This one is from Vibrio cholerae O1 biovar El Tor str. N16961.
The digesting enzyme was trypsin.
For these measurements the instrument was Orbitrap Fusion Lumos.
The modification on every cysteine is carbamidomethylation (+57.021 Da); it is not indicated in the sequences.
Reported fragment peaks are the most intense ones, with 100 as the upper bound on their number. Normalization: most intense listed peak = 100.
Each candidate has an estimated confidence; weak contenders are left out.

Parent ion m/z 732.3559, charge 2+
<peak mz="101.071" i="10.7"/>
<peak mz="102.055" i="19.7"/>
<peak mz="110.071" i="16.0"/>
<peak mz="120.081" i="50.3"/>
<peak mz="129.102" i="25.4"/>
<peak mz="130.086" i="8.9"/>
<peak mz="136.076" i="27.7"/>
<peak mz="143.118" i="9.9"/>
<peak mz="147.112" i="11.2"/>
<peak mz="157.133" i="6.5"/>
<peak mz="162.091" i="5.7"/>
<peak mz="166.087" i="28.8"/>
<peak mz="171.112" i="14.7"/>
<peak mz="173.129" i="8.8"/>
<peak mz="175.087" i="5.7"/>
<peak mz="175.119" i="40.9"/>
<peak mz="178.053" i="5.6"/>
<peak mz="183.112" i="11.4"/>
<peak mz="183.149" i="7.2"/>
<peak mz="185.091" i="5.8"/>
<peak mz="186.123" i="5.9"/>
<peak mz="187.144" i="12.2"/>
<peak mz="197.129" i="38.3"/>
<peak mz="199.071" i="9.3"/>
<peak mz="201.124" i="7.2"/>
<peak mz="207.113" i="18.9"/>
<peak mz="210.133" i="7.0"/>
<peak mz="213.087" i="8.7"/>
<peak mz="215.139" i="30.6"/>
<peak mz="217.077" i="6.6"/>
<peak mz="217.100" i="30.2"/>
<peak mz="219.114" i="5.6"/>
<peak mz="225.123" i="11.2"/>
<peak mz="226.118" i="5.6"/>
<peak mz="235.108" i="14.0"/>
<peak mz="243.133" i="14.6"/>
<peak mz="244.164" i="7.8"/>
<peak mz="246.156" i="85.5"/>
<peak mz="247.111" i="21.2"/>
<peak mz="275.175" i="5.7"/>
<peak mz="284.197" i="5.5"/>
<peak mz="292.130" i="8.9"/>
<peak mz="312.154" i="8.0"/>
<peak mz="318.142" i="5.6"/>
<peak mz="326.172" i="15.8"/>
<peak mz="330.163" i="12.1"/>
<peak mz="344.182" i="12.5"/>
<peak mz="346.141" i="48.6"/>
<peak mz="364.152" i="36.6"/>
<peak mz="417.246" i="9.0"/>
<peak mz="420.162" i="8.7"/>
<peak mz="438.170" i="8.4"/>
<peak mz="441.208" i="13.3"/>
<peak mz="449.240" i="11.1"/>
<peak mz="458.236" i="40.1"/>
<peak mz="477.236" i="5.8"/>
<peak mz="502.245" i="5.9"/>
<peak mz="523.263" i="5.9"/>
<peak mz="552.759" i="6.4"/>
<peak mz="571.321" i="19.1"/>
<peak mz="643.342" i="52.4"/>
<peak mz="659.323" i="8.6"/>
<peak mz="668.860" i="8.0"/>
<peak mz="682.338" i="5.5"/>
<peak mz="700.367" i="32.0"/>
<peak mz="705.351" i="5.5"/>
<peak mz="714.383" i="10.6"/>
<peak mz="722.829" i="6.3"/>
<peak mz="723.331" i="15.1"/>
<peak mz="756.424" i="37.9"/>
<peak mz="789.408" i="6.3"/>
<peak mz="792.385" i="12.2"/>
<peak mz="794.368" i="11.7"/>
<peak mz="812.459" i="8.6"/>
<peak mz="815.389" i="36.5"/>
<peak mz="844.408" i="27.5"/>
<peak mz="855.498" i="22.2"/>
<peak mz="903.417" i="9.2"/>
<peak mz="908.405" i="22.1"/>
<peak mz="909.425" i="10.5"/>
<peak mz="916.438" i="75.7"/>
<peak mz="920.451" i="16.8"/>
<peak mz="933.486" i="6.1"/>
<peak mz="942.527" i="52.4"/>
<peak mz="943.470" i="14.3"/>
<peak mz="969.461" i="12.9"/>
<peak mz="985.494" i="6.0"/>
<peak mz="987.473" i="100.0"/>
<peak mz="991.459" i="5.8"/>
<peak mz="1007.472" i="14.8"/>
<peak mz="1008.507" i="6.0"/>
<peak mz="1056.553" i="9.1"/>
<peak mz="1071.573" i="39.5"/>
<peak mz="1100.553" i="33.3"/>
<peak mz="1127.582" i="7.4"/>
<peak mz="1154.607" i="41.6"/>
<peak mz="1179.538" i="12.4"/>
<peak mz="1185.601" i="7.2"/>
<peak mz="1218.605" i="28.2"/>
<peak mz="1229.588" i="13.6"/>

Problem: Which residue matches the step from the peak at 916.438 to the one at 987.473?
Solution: The step is 71.035; alanine (A) has residue mass 71.037 and matches it.

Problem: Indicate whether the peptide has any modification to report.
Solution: No, none to report.

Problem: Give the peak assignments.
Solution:
- immonium E, 102.06
- immonium F, 120.08
- y1, 175.12
- a2, 207.11
- b2-H2O, 217.10
- b2, 235.11
- y2, 246.16
- internal IPD, 326.17
- b3-H2O, 346.14
- b3, 364.15
- y4-NH3, 441.21
- a4, 449.24
- y4, 458.24
- b4, 477.24
- y5, 571.32
- y6, 700.37
- y7, 815.39
- y8, 916.44
- y9-H2O, 969.46
- y9, 987.47
- y10, 1100.55

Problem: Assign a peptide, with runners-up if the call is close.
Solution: FSEIATDEIPDAR - 0.99

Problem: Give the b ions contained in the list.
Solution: b2, b3 and b4.

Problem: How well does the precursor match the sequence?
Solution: The deviation from the calculated m/z of 732.3543 is +2.2 ppm.